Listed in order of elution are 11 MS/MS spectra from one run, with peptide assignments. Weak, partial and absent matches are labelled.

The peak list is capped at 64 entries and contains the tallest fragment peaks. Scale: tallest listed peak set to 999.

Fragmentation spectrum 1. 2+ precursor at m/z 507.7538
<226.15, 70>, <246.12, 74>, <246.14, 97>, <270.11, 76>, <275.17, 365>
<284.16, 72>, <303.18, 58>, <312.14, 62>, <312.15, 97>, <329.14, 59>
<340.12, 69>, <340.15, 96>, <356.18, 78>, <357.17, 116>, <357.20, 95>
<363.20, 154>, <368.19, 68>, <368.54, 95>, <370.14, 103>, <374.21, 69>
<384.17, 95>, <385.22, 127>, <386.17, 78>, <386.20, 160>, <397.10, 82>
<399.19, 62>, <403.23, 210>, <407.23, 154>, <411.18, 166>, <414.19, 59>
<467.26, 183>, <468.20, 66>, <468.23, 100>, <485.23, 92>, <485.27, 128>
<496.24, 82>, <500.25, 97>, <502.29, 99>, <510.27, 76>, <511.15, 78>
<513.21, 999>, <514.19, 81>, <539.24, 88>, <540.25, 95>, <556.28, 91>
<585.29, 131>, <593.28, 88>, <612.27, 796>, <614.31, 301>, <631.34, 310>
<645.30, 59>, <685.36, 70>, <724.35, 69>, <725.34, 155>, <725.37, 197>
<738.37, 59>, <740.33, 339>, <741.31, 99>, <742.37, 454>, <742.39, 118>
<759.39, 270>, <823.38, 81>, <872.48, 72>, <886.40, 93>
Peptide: not identified
Precursor neutral mass: 1013.493 Da

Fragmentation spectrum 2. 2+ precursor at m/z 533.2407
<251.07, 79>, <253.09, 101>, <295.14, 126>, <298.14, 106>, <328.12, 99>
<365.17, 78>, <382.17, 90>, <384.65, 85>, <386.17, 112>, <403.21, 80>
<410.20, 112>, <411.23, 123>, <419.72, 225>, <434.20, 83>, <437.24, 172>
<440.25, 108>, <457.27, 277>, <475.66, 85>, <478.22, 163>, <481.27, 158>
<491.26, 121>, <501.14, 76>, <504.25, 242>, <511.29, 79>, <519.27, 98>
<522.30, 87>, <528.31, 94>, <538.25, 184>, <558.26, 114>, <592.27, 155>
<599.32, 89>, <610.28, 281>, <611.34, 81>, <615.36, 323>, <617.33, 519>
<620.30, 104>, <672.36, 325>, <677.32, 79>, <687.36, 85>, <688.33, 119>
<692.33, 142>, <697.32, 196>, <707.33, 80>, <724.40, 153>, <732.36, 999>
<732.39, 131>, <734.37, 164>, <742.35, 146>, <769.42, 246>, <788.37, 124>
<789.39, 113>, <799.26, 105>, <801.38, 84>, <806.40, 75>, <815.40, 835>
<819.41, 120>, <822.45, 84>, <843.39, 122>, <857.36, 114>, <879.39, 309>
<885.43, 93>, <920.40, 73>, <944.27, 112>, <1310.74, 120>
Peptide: WM[+15.9949]DLTNNR
Est. probability: 95%
Could also be: none found
Backbone bonds with an ion: 4 of 7 | Precursor neutral mass: 1064.467 Da
Annotated peaks: 386.17 is y3-NH3; 504.25 is y4; 599.32 is y5-H2O; 617.33 is y5; 732.36 is y6; 815.40 is y7-CH4SO; 879.39 is y7

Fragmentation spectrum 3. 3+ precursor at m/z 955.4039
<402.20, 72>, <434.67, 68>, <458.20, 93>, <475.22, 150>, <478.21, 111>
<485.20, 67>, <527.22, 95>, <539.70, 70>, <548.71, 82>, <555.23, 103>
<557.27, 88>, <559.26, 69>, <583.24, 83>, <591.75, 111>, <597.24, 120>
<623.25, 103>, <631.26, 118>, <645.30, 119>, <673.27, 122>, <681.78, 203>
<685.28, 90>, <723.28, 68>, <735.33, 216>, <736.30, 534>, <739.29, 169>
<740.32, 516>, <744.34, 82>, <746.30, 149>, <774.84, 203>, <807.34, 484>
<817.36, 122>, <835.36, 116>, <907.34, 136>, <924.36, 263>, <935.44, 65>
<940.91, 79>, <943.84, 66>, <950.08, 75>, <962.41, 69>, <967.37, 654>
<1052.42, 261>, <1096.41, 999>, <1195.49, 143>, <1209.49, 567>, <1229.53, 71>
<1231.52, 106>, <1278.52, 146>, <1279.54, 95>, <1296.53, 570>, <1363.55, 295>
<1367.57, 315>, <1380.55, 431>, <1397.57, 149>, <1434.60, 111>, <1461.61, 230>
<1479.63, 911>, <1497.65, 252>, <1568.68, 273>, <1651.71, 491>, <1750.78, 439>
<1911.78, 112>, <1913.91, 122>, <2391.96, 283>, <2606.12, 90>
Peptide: VC[+57.0215]FANM[+15.9949]GQQGTSTVATVEC[+57.0215]ANM[+15.9949]DGAGR
Est. probability: 99%
Could also be: none found
Backbone bonds with an ion: 13 of 26 | Precursor neutral mass: 2863.190 Da
Annotated peaks: 458.20 is y5-NH3; 475.22 is y5; 478.21 is b4; 539.70 is y10-H2O 2+; 548.71 is y10 2+; 736.30 is y7; 739.29 is b6; 807.34 is y8; 907.34 is b8-NH3; 924.36 is b8; 962.41 is y19-NH3 2+; 967.37 is y9; 1052.42 is b9; 1096.41 is y10; 1195.49 is y11; 1229.53 is y24 2+; 1278.52 is y12-H2O; 1296.53 is y12; 1367.57 is y13; 1380.55 is b13-H2O; 1479.63 is b14-H2O; 1497.65 is b14; 1568.68 is b15; 1651.71 is b16-H2O; 1750.78 is b17-H2O

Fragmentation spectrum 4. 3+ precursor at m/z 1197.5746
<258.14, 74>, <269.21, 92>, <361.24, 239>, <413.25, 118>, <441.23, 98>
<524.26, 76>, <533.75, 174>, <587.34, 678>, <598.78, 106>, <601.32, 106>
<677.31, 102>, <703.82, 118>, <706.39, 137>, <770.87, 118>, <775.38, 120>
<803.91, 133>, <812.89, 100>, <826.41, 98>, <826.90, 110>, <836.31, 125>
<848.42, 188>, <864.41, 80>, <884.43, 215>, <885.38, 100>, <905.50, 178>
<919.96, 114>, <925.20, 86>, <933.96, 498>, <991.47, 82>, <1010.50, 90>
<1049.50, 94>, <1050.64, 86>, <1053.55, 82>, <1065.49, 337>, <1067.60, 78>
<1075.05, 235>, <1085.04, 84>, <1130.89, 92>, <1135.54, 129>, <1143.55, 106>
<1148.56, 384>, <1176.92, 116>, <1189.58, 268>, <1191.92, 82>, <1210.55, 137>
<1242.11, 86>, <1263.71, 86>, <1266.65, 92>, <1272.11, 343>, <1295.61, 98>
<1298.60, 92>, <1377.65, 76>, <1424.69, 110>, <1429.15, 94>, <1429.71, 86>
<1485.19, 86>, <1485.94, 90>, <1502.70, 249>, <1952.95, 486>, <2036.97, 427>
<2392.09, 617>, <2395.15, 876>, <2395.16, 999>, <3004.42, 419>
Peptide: VSHQAVLSVDETGTEAAAVSTIEVMPM[+15.9949]SM[+15.9949]PETIK
Est. probability: 40%
Could also be: VSHQAVLSVDETGTEAAAVSTIEVM[+15.9949]PMSM[+15.9949]PETIK (30%); VSHQAVLSVDETGTEAAAVSTIEVM[+15.9949]PM[+15.9949]SMPETIK (20%)
Same sequence; the site is what is uncertain.
Precursor neutral mass: 3589.702 Da
Annotated peaks under the best match: 361.24 is y3; 441.23 is int. PETI; 587.34 is y5; 598.78 is y10 2+; 703.82 is y12-H2O 2+; 812.89 is b16 2+; 848.42 is b17 2+; 1010.50 is y19-H2O 2+; 1065.49 is y9; 1075.05 is b22-H2O 2+; 1135.54 is y32 3+; 1148.56 is b23 2+; 1189.58 is b24-NH3 2+; 1191.92 is precursor-NH3 3+; 1266.65 is b12; 1295.61 is y11; 1424.69 is b14; 1485.19 is y28 2+; 1502.70 is b29 2+; 1952.95 is b20; 2036.97 is b21-NH3; 2395.16 is b24; 3004.42 is b29

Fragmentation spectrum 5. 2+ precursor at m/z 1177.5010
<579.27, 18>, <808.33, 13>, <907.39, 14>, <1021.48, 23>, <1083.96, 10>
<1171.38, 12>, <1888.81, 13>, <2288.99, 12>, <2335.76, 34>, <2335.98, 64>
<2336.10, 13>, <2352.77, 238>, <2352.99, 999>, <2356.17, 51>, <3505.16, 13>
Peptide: TSYNLNDVLSEM[+15.9949]GMTDMFGGR
Est. probability: 20%
Could also be: TSYNLNDVLSEMGM[+15.9949]TDMFGGR (20%); TSYNLNDVLSEMGMTDM[+15.9949]FGGR (20%)
Same sequence; the site is what is uncertain.
Precursor neutral mass: 2352.987 Da
Annotated peaks under the best match: 579.27 is b5; 1888.81 is y17

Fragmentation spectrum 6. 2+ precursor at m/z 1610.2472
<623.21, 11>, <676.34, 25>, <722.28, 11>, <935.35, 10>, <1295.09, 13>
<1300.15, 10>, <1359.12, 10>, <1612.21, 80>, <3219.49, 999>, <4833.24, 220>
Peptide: AMM[+15.9949]EGSVSSGSLLVSAQPYAEDGFLPVSMSR
Est. probability: 30%
Could also be: AM[+15.9949]MEGSVSSGSLLVSAQPYAEDGFLPVSMSR (30%)
Same sequence; the site is what is uncertain.
Precursor neutral mass: 3218.480 Da
Annotated peaks under the best match: 623.21 is b6; 676.34 is y6; 722.28 is b7; 935.35 is b10-H2O; 3219.49 is precursor

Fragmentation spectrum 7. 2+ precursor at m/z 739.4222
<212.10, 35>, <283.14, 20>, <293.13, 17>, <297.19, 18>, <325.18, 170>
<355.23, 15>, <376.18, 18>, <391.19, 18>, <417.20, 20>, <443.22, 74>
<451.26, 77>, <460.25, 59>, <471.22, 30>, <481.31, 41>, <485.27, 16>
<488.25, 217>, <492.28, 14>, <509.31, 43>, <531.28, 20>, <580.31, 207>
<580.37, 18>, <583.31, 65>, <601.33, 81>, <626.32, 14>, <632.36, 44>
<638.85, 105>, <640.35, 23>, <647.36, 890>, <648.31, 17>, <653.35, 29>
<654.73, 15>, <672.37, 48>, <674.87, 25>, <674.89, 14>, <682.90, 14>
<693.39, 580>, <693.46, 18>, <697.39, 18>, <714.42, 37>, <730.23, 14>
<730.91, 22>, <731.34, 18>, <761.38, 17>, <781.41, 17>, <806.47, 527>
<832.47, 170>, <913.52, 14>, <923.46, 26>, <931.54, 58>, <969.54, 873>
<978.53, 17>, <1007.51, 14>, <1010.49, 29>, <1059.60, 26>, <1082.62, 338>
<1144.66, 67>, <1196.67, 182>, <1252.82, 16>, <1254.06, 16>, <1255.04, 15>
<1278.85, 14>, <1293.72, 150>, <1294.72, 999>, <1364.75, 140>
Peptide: LAPPLNVTAQATGPK
Est. probability: 25%
Could also be: none found
Precursor neutral mass: 1476.830 Da
Annotated peaks: 601.33 is y6; 638.85 is y13-NH3 2+; 647.36 is y13 2+; 672.37 is y7; 730.91 is precursor-NH3 2+; 806.47 is b8; 1196.67 is y12; 1293.72 is y13; 1364.75 is y14

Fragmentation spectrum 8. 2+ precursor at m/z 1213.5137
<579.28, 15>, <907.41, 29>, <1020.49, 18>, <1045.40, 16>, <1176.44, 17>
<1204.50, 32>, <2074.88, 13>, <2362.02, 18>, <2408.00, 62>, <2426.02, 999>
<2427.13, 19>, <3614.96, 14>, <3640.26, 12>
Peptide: TSYNLNDVLTEMGMTDM[+15.9949]FGDR
Est. probability: 45%
Could also be: TSYNLNDVLTEMGM[+15.9949]TDMFGDR (45%)
Same sequence; the site is what is uncertain.
Precursor neutral mass: 2425.013 Da
Annotated peaks under the best match: 579.28 is b5; 907.41 is b8; 1020.49 is b9; 1045.40 is y9; 1176.44 is y10; 1204.50 is precursor-H2O 2+; 2074.88 is y18; 2426.02 is precursor

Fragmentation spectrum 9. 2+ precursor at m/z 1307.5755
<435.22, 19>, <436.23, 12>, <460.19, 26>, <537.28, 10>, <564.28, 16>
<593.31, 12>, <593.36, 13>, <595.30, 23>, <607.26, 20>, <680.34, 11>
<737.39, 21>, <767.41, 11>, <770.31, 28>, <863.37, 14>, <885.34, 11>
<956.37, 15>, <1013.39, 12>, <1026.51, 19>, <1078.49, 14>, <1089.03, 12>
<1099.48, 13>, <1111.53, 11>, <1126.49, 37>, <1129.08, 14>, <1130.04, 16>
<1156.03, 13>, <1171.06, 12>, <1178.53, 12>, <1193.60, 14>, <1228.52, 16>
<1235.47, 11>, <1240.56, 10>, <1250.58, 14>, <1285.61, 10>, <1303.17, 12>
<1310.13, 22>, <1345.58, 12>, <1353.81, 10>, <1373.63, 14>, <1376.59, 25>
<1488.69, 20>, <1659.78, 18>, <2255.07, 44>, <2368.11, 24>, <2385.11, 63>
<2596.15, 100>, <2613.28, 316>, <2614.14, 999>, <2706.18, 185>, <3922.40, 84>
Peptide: DGMGVFYDAGLLFESNM[+15.9949]ASGTPYR
Est. probability: 90%
Could also be: none found
Backbone bonds with an ion: 12 of 23 | Precursor neutral mass: 2613.136 Da
Annotated peaks: 460.19 is b5; 593.31 is y5; 607.26 is b6; 680.34 is y6; 770.31 is b7; 885.34 is b8; 956.37 is b9; 1013.39 is b10; 1099.48 is y10; 1126.49 is b11; 1156.03 is y21 2+; 1228.52 is y11; 1488.69 is y13; 2614.14 is precursor

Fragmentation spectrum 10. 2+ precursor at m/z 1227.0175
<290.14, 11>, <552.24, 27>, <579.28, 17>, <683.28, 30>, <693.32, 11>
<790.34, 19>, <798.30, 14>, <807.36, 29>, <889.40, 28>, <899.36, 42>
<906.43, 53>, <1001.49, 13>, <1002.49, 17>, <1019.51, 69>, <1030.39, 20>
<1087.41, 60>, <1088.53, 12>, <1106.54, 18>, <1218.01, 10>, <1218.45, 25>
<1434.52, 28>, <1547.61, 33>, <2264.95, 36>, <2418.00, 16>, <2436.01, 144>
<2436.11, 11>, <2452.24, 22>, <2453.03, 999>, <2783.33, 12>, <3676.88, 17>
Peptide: TSYNLNDVLSEMGMTNMFDDR
Est. probability: 90%
Could also be: none found
Backbone bonds with an ion: 6 of 20 | Precursor neutral mass: 2452.020 Da
Annotated peaks: 290.14 is y2; 552.24 is y4; 579.28 is b5; 683.28 is y5; 693.32 is b6; 790.34 is b7-H2O; 889.40 is b8-H2O; 1002.49 is b9-H2O; 1218.01 is precursor-H2O 2+; 2264.95 is y19; 2453.03 is precursor

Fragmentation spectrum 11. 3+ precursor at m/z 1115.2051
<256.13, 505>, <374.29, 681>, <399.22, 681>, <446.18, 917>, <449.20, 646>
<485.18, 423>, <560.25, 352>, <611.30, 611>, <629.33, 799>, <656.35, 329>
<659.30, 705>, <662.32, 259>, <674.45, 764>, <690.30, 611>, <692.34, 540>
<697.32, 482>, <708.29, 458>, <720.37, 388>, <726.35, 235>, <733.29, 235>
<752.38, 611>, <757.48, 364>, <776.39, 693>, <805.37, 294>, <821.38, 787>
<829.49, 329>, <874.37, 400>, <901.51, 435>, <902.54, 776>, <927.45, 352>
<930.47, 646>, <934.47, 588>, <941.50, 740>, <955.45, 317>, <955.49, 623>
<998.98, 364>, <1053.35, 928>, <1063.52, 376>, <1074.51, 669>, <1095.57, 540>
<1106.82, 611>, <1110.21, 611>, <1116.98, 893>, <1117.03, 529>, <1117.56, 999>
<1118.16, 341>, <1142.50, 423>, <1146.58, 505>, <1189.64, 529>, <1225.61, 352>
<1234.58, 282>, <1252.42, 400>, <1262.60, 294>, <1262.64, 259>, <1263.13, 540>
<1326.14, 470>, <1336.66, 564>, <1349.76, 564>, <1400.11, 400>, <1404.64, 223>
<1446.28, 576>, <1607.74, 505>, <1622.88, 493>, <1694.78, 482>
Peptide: FC[+57.0215]ASLLEPSQTLEMSVTLM[+15.9949]C[+57.0215]QEANTILLK
Est. probability: 85%
Could also be: none found
Backbone bonds with an ion: 9 of 28 | Precursor neutral mass: 3342.593 Da
Annotated peaks: 692.34 is b6; 821.38 is b7; 934.47 is y16 2+; 998.98 is y17 2+; 1189.64 is y10; 1234.58 is b11; 1336.66 is y11; 1607.74 is b14; 1694.78 is b15

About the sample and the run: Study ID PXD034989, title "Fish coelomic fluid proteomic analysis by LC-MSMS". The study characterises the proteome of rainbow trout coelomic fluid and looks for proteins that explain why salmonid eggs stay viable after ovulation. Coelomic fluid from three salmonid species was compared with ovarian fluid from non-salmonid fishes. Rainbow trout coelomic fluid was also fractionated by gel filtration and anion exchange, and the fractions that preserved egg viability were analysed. Proteolysis: trypsin. Instrument = timsTOF Pro.